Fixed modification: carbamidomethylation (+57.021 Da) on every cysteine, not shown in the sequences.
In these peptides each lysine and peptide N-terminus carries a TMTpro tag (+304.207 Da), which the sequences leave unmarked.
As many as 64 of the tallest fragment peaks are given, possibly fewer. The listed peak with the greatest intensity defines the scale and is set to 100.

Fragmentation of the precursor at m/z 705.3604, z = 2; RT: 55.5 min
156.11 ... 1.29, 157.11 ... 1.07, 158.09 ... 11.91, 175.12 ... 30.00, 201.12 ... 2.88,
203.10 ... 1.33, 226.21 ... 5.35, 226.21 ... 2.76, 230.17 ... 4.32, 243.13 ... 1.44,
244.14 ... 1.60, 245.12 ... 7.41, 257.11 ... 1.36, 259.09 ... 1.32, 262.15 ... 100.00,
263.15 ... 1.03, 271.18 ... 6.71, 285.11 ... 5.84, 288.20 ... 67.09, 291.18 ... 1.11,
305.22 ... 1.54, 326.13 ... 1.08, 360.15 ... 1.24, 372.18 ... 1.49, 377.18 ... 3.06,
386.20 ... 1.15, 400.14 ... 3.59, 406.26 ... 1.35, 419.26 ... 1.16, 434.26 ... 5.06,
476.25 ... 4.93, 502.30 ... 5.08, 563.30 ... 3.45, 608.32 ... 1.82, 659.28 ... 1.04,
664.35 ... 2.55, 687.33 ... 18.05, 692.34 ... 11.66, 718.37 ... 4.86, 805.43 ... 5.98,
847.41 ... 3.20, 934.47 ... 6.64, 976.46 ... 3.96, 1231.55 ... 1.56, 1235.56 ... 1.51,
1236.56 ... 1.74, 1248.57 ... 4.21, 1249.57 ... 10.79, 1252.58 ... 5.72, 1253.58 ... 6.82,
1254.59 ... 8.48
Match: EEEIEVDSR (prob. 0.99)
Mods: only the fixed ones
Theoretical neutral mass: 1408.7006 Da
Mass error: +4.0 ppm
Backbone bonds with an ion: 8 of 8
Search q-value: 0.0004
Taxon: Rattus norvegicus
Precursor neutral mass: 1408.706 Da
Ion assignments: y1-18 157.11 | y1-17 158.09 | y1 175.12 | int EI 243.13 | y2-18 244.14 | y2-17 245.12 | int EE 259.09 | y2 262.15 | tag ion 305.22 | y3-17 360.15 | int EEI 372.18 | y3 377.18 | a1 406.26 | b1 434.26 | y4 476.25 | b2 563.30 | a3 664.35 | b3 692.34 | y6 718.37 | b4 805.43 | y7 847.41 | b5 934.47 | y8 976.46

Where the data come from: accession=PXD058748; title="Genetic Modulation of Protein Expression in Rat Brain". organism=Rattus norvegicus. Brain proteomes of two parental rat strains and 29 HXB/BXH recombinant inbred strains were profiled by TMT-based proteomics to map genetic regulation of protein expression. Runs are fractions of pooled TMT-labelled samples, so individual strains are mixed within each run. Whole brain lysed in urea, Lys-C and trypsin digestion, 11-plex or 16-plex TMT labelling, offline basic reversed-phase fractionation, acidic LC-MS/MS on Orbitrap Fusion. Enzymatic digestion was performed using trypsin. Fragmentation was carried out by HCD, with Orbitrap Fusion as the instrument.